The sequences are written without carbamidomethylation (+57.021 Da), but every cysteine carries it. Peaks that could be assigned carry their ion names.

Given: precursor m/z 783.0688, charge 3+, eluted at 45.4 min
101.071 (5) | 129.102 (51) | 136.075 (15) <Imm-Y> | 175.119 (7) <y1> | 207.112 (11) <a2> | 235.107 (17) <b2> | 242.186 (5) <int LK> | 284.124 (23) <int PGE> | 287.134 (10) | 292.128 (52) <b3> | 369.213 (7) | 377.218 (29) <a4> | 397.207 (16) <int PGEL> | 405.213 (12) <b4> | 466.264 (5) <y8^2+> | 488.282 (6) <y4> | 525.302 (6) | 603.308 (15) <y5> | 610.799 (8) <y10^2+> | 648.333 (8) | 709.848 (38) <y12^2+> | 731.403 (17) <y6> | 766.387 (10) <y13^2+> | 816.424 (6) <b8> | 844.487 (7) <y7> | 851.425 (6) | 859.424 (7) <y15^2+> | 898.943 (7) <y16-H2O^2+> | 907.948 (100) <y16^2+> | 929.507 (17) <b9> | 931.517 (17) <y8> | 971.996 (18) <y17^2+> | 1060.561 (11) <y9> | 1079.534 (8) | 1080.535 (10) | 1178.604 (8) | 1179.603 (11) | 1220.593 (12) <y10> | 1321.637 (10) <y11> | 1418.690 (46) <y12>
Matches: {"YAGLKPGELPTCESLKDT[+27.9949]IAR": "probable"}
Modified residues: formylation on T18 | Chemical formula: C102H167N27O34S | Mass error: -1.9 ppm | Explained intensity: 81% | Bond coverage: 16 of 20 | Taxon: Homo sapiens | Observed mass: 2346.185 Da | Order not fixed by the main ion series: Y1-A2, G7-E8, T18-A20

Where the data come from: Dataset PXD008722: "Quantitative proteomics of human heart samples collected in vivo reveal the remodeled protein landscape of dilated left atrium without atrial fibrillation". Origin (species): Homo sapiens. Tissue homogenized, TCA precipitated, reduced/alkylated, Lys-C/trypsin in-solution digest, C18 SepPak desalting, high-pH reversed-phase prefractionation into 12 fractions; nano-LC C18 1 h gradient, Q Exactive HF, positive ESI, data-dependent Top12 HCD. The sample: material: right atrium biopsy; clinical group: mitral valve regurgitation; fraction: 12. Proteins were digested with trypsin. Fragmentation method: HCD.